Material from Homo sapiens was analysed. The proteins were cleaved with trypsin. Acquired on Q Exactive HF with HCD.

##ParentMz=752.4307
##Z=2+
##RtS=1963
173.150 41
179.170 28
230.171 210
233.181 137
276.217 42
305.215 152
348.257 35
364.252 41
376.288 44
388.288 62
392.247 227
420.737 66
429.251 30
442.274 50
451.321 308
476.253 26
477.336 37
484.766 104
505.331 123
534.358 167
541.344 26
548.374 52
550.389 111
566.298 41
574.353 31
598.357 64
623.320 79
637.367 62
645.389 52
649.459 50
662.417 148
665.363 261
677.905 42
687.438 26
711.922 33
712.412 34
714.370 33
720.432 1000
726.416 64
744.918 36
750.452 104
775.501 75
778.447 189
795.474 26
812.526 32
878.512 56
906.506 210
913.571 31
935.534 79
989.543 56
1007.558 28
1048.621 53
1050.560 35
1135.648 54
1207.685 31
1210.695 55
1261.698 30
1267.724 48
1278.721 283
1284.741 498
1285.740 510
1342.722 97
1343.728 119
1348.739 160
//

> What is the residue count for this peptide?
Number of residues: 7.

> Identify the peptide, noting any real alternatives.
(+304.21)-SLC(+57.02)IQM(+15.99)K(+304.21), confident, 99%

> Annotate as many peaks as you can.
parent-CH4SO++ (720.432); y1 (451.321); b3 (665.363); b1 (392.247); b5 (906.506); b4 (778.447); y2-CH4SO (534.358); whole tag (305.215); y3-CH4SO (662.417); b2 (505.331); a4 (750.452); y5-CH4SO (935.534); y4-CH4SO (775.501); y2 (598.357); y3 (726.416); a3 (637.367); b6-CH4SO (989.543); a5 (878.512); y6-CH4SO (1048.621); a1 (364.252); a2 (477.336)